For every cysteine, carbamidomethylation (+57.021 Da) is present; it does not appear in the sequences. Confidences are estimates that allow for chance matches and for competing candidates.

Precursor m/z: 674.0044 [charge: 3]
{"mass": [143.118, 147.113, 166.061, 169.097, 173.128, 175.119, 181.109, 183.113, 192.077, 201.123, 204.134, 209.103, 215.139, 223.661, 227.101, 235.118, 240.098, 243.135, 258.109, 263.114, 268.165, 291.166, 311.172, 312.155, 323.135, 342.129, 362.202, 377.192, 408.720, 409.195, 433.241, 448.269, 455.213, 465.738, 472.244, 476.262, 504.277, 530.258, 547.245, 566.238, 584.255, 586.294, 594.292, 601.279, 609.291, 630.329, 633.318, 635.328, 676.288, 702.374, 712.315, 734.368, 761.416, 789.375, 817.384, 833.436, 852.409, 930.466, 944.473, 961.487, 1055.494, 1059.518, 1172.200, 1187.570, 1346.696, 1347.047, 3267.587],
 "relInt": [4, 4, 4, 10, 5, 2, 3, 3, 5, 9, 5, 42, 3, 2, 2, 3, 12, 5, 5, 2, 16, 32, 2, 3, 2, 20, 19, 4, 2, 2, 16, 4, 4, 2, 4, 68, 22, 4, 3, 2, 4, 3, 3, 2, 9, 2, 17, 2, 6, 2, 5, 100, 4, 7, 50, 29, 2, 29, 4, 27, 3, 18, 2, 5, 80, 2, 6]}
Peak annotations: 147.11 [y1+], 204.13 [y2+], 291.17 [y3+], 362.20 [y4+], 433.24 [y5+], 504.28 [y6+], 633.32 [y7+], 734.37 [y8+], 833.44 [y9+], 961.49 [y10+], 209.10 [b2+], 377.19 [b4+], 476.26 [b5+], 817.38 [b8+], 409.20 [b8++], 930.47 [b9+], 465.74 [b9++], 1059.52 [b10+], 530.26 [b10++], 1187.57 [b11+], 594.29 [b11++], 944.47 [y10-NH3+], 472.24 [y10-H2O++], 181.11 [a2+], 448.27 [a5+], 169.10 [int PA], 173.13 [int VT-CO], 183.11 [int VT-H2O], 201.12 [int VT], 215.14 [int LE-CO], 227.10 [int PE], 235.12 [int HP], 240.10 [int EQ-H2O], 243.14 [int LE], 258.11 [int EQ], 268.17 [int PAV], 342.13 [int PED], 455.21 [int PEDL], 584.26 [int PEDLE], 609.29 [int PAVPED], 712.32 [int PEDLEQ]
Peptide call: AHPAVPEDLEQVTEAAASGK
Certainty: confident, 99%
Formula: C86H138N24O32
Monoisotopic mass: 2018.9909 Da
Precursor error: +0.2 ppm
Bond coverage: 15 of 19
Protein match: Uridylate kinase (pyrH, A0A060HNM3)
Species: Nitrososphaera viennensis
Residues whose order the peaks leave open: A1-H2, P3-A4, P6-D8

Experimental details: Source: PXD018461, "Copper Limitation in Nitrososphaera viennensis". The sample under study is from Nitrososphaera viennensis EN76. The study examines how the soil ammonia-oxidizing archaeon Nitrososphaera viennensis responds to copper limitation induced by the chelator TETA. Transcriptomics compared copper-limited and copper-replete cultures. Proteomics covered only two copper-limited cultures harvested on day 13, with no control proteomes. Biomass filtered, bead-beating lysis, TRIzol protein extraction, methanol/acetone wash, in-solution Lys-C/trypsin digestion, desalting; 0.5 µg peptides on EASY-Spray C18, label-free DDA HCD on Q Exactive Plus. Enzymatic digestion was performed using trypsin. Spectra from Q Exactive Plus. Charge deconvolution was applied to those fragments whose charge was readable.